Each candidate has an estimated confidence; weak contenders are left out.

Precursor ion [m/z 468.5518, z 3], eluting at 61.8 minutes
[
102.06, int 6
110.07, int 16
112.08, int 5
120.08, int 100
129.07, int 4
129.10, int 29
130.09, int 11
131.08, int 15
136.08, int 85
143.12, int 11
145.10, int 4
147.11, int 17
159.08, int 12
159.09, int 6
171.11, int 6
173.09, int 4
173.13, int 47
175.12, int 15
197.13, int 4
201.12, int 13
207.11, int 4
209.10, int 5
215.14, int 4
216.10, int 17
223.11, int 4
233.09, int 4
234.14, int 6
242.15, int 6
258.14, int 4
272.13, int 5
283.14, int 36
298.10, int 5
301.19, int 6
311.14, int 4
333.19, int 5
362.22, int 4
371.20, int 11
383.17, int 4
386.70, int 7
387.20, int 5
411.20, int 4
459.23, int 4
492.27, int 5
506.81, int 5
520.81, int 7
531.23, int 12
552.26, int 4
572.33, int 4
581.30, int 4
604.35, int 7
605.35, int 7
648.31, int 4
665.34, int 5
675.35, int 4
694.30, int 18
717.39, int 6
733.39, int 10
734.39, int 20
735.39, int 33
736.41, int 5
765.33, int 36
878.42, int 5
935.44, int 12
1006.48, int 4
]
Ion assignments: 147.11 is y1 +K | 234.14 is y2 +S | 371.20 is y3 +H | 531.23 is y4 +C[Carbamidomethyl] | 694.30 is y5 +Y | 765.33 is y6 +A | 383.17 is y6²⁺ | 878.42 is y7 +L | 935.44 is y8 +G | 1006.48 is y9 +A | 311.14 is b2 +FY | 129.10 is y1-H2O | 130.09 is y1-NH3 | 283.14 is a2 | 129.07 is internal AG | 131.08 is internal SA-CO | 143.12 is internal GL-CO | 159.08 is internal SA | 171.11 is internal GL | 216.10 is internal SAG | 242.15 is internal AGL | 298.10 is internal C[Carbamidomethyl]H | 110.07 is imm. H | 120.08 is imm. F | 136.08 is imm. Y
Best candidate: FYSAGLAYC[Carbamidomethyl]HSK [almost certain]
Modifications: carbamidomethylation on C9 | Molecular formula: C64H90N16O18S | Mass error: -0.3 ppm | Explained intensity: 62% | Bond coverage: 10 of 11 | Neutral mass: 1402.634 Da | Order taken from the database: F1-Y2

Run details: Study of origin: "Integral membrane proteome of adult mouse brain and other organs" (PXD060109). The specimen is from Mus musculus. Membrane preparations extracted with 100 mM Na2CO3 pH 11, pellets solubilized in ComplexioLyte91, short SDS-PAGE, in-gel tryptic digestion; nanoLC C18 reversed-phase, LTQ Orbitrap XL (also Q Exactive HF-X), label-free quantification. Experimental condition: genotype: wild type; material: forebrain; extract: integral membrane fraction (carbonate-extracted); time: adult. Digestion was done with trypsin.